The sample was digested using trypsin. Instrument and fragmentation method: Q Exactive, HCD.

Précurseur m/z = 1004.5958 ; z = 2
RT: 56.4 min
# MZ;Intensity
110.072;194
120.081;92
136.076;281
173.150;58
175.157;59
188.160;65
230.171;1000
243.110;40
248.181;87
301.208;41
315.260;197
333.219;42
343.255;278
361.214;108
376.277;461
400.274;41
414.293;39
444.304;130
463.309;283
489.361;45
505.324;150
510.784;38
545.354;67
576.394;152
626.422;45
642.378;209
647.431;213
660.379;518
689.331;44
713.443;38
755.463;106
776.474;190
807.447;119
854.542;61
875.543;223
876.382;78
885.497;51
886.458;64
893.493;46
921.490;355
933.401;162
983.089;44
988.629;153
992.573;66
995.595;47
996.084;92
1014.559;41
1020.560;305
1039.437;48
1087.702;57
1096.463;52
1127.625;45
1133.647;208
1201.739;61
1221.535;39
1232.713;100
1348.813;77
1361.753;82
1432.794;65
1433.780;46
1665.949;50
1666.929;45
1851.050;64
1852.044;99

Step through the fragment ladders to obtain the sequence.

Precursor: m/z 1004.5958; charge: 2+; neutral mass: 2007.177 Da.

In the y series, reading runs from the C-terminus and begins at water plus a proton (19.018):
y1 376.277: +357.259 = K(+229.16)
y2 463.309: +87.032 = S
y3 576.394: +113.085 = L/I
y4 647.431: +71.037 = A
y5 776.474: +129.043 = E
y6 875.543: +99.069 = V
y7 988.629: +113.086 = L/I
y8 1087.702: +99.073 = V
y9 1201.739: +114.037 = N
y10 1348.813: +147.074 = F
From the final y ion to the full peptide (MH+): 659.37 = a gap that this step does not resolve

For the b series, read from the N-terminus and start from a proton (1.007):
b1 343.255: +342.248 = L/I with the terminal +229.16
b2 444.304: +101.049 = T
b3 545.354: +101.050 = T
b4 660.379: +115.025 = D
b5 807.447: +147.068 = F
b6 921.490: +114.043 = N
b7 1020.560: +99.070 = V
b8 1133.647: +113.087 = L/I
b9 1232.713: +99.066 = V
b10 1361.753: +129.040 = E
b11 1432.794: +71.041 = A
Difference between MH+ less water and the last b ion: 557.38 = a gap that this step does not resolve

The peptide that matches is [TMT6plex]-LTTDFNVIVEALSK[TMT6plex], with a calculated mass of 2007.166 Da. Telling L from I takes more than these masses.

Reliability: 0.99
Assignments: 120.08 -> imm F, 230.17 -> tag ion, 315.26 -> a1+, 343.26 -> b1+, 376.28 -> y1+, 444.30 -> b2+, 463.31 -> y2+, 545.35 -> b3+, 576.39 -> y3+, 647.43 -> y4+, 660.38 -> b4+, 776.47 -> y5+, 807.45 -> b5+, 875.54 -> y6+, 893.49 -> a6+, 921.49 -> b6+, 988.63 -> y7+, 995.60 -> precursor-H2O++, 996.08 -> precursor-NH3++, 1020.56 -> b7+, 1087.70 -> y8+, 1133.65 -> b8+, 1201.74 -> y9+, 1232.71 -> b9+, 1348.81 -> y10+, 1361.75 -> b10+, 1432.79 -> b11+